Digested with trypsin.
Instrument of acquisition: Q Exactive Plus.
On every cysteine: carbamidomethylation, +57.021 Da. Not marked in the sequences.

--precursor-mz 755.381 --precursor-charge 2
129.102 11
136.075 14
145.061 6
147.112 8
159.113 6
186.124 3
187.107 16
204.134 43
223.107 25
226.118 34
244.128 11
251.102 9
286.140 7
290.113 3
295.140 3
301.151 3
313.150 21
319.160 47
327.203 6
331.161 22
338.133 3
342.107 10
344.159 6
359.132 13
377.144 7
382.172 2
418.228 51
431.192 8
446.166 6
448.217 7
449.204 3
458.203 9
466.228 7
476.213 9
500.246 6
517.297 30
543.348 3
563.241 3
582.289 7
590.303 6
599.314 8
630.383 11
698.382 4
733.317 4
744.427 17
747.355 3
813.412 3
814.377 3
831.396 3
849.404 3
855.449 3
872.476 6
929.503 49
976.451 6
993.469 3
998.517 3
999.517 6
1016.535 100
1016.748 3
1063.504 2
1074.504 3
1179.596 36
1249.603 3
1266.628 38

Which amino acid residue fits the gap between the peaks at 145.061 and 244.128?
Measured gap 99.067 versus residue mass 99.068: a match to valine (V).

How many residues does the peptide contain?
Its length is 15 residues.

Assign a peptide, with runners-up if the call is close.
  GSVSYSGQNLVVN[+0.9840]GK, 0.99

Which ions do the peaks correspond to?
129.10 [y1-H2O] | 136.08 [Imm-Y] | 145.06 [b2] | 147.11 [y1] | 186.12 [y2-H2O] | 187.11 [y2-NH3] | 204.13 [y2] | 223.11 [internal-SY-CO] | 226.12 [b3-H2O] | 244.13 [b3] | 251.10 [internal-SY] | 301.15 [y3-H2O] | 313.15 [b4-H2O] | 319.16 [y3] | 327.20 [internal-NLV] | 331.16 [b4] | 338.13 [internal-SYS] | 418.23 [y4] | 476.21 [b5-H2O] | 517.30 [y5] | 563.24 [b6-H2O] | 590.30 [y11 2+] | 630.38 [y6] | 744.43 [y7] | 855.45 [y8-NH3] | 872.48 [y8] | 929.50 [y9] | 993.47 [b10] | 998.52 [y10-H2O] | 999.52 [y10-NH3] | 1016.54 [y10] | 1179.60 [y11] | 1249.60 [y12-NH3] | 1266.63 [y12]